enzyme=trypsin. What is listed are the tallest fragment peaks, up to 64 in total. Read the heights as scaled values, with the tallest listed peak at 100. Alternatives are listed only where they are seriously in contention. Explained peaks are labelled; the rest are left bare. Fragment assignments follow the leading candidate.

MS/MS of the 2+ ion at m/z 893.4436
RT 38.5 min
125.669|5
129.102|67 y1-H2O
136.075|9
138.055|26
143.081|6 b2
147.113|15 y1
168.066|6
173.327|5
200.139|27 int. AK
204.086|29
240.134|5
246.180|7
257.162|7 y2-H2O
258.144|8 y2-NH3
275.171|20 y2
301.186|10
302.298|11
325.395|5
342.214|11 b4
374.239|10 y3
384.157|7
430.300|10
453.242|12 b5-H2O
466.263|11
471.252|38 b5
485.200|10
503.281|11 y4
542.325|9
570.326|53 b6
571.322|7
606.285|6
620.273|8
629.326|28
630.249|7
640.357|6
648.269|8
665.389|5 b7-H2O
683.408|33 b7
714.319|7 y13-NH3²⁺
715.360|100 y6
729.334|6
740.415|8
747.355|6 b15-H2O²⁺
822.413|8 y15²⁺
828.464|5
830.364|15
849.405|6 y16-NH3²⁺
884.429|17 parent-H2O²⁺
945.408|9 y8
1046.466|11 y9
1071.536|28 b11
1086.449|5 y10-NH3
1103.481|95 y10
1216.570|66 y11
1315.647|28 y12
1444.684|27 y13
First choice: AAAKEVLGTDDPDEVQK (0.99)
Chemical formula: C75H124N20O30
Calculated mass: 1784.8792 Da
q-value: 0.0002
Observed mass: 1784.873 Da
Order not shown by the fragments: A3-K4, P12-D13